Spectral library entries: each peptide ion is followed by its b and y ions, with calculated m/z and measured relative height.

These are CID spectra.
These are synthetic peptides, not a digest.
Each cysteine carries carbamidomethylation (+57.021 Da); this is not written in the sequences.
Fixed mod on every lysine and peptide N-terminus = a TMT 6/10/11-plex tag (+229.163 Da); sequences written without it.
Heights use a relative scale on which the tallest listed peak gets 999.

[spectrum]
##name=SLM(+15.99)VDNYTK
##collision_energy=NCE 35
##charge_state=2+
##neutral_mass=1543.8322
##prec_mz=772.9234
317.202 : 110 = b1 | 376.276 : 130 = y1 | 430.286 : 140 = b2 | 477.323 : 150 = y2 | 484.766 : 20 = y6 2+
558.284 : 60 = y7 2+ | 577.322 : 90 = b3 | 640.387 : 100 = y3 | 676.390 : 130 = b4 | 754.430 : 999 = y4
791.417 : 350 = b5 | 869.457 : 260 = y5 | 905.460 : 40 = b6 | 968.525 : 190 = y6 | 1068.523 : 60 = b7
1115.560 : 80 = y7 | 1169.571 : 50 = b8 | 1228.645 : 50 = y8

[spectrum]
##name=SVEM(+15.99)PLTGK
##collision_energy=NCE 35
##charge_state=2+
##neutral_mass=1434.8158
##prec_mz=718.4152
317.202 : 170 = b1 | 376.276 : 80 = y1 | 416.271 : 220 = b2 | 433.297 : 290 = y2 | 446.262 : 20 = y6 2+
534.345 : 280 = y3 | 545.313 : 799 = b3 | 647.429 : 70 = y4 | 692.349 : 490 = b4 | 744.482 : 999 = y5
789.401 : 20 = b5 | 891.517 : 340 = y6 | 902.485 : 140 = b6 | 1003.533 : 140 = b7 | 1020.560 : 160 = y7
1060.555 : 50 = b8 | 1119.628 : 70 = y8

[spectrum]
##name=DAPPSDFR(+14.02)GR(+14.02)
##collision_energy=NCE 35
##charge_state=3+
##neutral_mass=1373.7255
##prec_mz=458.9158
189.135 : 10 = y1 | 246.156 : 20 = y2 | 282.174 : 999 = y4 2+ | 339.688 : 10 = y5 2+ | 345.197 : 40 = b1
416.273 : 50 = y3 | 480.257 : 20 = y8 2+ | 513.287 : 10 = b3 | 515.775 : 70 = y9 2+ | 610.340 : 30 = b4
812.399 : 270 = b6

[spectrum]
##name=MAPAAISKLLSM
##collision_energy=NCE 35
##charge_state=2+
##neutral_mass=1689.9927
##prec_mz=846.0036
361.211 : 310 = b1 | 432.248 : 420 = b2 | 529.301 : 20 = b3 | 600.338 : 140 = b4 | 614.878 : 450 = b8 2+
630.383 : 10 = y10 2+ | 671.375 : 999 = b5 | 727.962 : 919 = b10 2+ | 771.478 : 509 = b11 2+ | 784.459 : 150 = b6
820.516 : 60 = y5 | 871.491 : 50 = b7 | 907.548 : 200 = y6 | 1020.632 : 100 = y7 | 1091.670 : 80 = y8
1162.707 : 30 = y9 | 1259.760 : 579 = y10 | 1330.797 : 180 = y11

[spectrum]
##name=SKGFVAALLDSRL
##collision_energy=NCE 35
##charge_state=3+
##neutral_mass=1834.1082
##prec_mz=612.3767
375.235 : 330 = y3 | 439.779 : 60 = b4 2+ | 489.313 : 100 = b5 2+ | 490.262 : 30 = y4 | 524.831 : 70 = b6 2+
560.350 : 200 = b7 2+ | 616.892 : 80 = b8 2+ | 673.434 : 60 = b9 2+ | 674.460 : 10 = b2 | 716.430 : 20 = y6
731.482 : 999 = b3 | 759.964 : 10 = y12 2+ | 774.464 : 10 = b11 2+ | 787.467 : 20 = y7 | 858.504 : 30 = y8
957.573 : 10 = y9

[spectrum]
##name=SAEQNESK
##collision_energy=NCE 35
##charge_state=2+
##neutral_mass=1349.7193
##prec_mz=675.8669
317.202 : 250 = b1 | 376.276 : 380 = y1 | 388.239 : 290 = b2 | 463.308 : 999 = y2 | 517.282 : 739 = b3
517.769 : 100 = y7 2+ | 592.350 : 300 = y3 | 645.341 : 280 = b4 | 706.393 : 450 = y4 | 759.383 : 270 = b5
834.452 : 609 = y5 | 888.426 : 869 = b6 | 963.494 : 400 = y6 | 975.458 : 250 = b7 | 1034.532 : 480 = y7